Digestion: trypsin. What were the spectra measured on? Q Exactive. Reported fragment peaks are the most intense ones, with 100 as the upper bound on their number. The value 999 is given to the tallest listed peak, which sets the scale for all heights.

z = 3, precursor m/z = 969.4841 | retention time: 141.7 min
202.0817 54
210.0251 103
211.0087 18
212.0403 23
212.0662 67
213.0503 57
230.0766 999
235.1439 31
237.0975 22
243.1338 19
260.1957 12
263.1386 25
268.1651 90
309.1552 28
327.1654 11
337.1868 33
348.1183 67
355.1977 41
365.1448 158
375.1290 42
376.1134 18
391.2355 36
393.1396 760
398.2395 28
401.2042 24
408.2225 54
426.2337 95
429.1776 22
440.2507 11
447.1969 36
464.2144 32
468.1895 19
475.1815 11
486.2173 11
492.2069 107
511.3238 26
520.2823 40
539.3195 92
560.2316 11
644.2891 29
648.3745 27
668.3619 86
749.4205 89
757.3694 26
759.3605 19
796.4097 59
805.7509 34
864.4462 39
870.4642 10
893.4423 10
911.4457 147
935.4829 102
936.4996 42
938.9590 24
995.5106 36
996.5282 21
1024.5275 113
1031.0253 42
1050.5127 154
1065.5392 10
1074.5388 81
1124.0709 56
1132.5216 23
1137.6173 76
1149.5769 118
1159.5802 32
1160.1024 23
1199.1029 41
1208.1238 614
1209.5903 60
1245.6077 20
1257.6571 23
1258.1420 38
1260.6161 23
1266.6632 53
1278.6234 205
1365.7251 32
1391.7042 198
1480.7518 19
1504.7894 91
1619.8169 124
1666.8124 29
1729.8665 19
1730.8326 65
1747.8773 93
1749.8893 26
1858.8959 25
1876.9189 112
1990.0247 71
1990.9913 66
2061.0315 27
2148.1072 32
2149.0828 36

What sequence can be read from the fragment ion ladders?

Since the precursor at m/z 969.4841 has charge 3+, its neutral mass is 2905.430 Da.

Take water plus a proton (19.018) as the start and read the y series from the C-terminus:
y2 260.1957: +241.1779 = possibly K + L/I (order not shown)
y3 391.2355: +131.0398 = M
y4 520.2823: +129.0468 = E
y5 648.3745: +128.0922 = K
y6 749.4205: +101.0460 = T
y7 864.4462: +115.0257 = D
y8 935.4829: +71.0367 = A
y9 1050.5127: +115.0298 = D
y10 1149.5769: +99.0642 = V
y11 1278.6234: +129.0465 = E
y12 1391.7042: +113.0808 = L/I
y13 1504.7894: +113.0852 = L/I
y14 1619.8169: +115.0275 = D
y15 1747.8773: +128.0604 = Q
y16 1876.9189: +129.0416 = E
y18 2061.0315: +184.1126 = possibly A + L/I (order not shown)
Subtract the last y ion from the whole peptide (MH+): 845.41 = a stretch of undetermined residues

b series, read from the N-terminus, beginning at a proton (1.007):
b2 230.0766: +229.0693 = possibly D + N (order not shown)
b3 393.1396: +163.0630 = Y
b4 492.2069: +99.0673 = V
b ion 759.3605: +267.1536 = a stretch of undetermined residues

The complement of y 2061.0315 lies 87.05 from b 759.3605: S

Together the steps give [229.0693 Da]YV[267.1536 Da]S[184.1126 Da]EQDLLEVDADTKEM[241.1779 Da], with each open stretch written as its mass. Leu and Ile weigh the same, so both are written L.

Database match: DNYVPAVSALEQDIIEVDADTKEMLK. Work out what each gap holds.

229.0693: DN, 229.070 by calculation
267.1536: PAV, 267.158 by calculation
184.1126: AL, 184.121 by calculation
241.1779: LK, 241.179 by calculation
Peptide mass: 2905.427 Da (calculated).

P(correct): 99%
Fragment assignments:
202.0817 → a2
212.0662 → b2-H2O
213.0503 → b2-NH3
230.0766 → b2
235.1439 → YV-CO internal
243.1338 → LE internal
260.1957 → y2
263.1386 → YV internal
268.1651 → VPA internal
355.1977 → PAVS internal
365.1448 → a3
375.1290 → b3-H2O
376.1134 → b3-NH3
391.2355 → y3
393.1396 → b3
401.2042 → SALE internal
426.2337 → PAVSA internal
464.2144 → a4
475.1815 → b4-NH3
486.2173 → LEQD internal
492.2069 → b4
520.2823 → y4
539.3195 → PAVSAL internal
648.3745 → y5
749.4205 → y6
759.3605 → b7
864.4462 → y7
935.4829 → y8
938.9590 → y16++
995.5106 → y17++
1031.0253 → y18++
1050.5127 → y9
1065.5392 → y19-H2O++
1074.5388 → y19++
1124.0709 → y20++
1149.5769 → y10
1199.1029 → y22-H2O++
1208.1238 → y22++
1257.6571 → y23++
1260.6161 → y11-H2O
1278.6234 → y11
1391.7042 → y12
1504.7894 → y13
1619.8169 → y14
1729.8665 → y15-H2O
1730.8326 → y15-NH3
1747.8773 → y15
1858.8959 → y16-H2O
1876.9189 → y16
1990.0247 → y17
2061.0315 → y18